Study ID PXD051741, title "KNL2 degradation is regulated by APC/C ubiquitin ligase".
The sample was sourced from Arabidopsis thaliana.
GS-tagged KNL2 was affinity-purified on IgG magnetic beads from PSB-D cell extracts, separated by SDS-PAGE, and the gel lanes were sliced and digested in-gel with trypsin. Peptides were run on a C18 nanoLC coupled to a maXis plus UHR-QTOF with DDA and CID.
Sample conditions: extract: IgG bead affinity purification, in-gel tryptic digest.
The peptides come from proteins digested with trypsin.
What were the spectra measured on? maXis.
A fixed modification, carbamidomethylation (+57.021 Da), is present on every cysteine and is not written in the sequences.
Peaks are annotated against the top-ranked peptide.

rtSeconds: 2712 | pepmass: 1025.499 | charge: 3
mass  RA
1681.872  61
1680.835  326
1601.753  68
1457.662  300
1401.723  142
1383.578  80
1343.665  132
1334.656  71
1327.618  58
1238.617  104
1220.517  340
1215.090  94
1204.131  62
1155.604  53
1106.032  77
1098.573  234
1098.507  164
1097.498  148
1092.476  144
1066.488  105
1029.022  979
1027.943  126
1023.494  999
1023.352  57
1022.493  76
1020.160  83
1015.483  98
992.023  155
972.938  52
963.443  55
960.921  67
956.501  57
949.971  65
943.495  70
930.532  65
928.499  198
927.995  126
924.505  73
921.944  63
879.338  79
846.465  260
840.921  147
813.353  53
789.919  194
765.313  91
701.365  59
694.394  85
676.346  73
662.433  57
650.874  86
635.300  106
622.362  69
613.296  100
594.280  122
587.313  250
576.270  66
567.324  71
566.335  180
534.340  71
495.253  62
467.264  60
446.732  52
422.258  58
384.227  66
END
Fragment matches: 765.313 [y6] | 879.338 [y7 +N] | 1092.476 [y9 +NV] | 1220.517 [y11 +GA] | 1383.578 [y12 +Y] | 972.938 [y17++] | 1327.618 [y24++] | 534.340 [b5] | 662.433 [b6 +K] | 622.362 [b12++] | 650.874 [b13++ +G] | 789.919 [b15++ +YD] | 846.465 [b16++ +I] | 927.995 [b17++ +Y] | 956.501 [b18++ +G] | 992.023 [b19++ +A] | 1098.573 [b21++ +NV] | 1155.604 [b22++ +N] | 1334.656 [b25++ +DNE] | 928.499 [b17++ iso1]
Top hit: LGHILKPGDQALGYDIYGANVNDNEMEK
ID confidence: 99%
Chemical formula: C134H208N36O45S; Calculated monoisotopic mass: 3073.4815 Da; Measured neutral mass: 3073.475 Da; Order not fixed by the main ion series: L1-I4, P7-A11, Y14-D15, N20-V21, D23-E25, M26-K28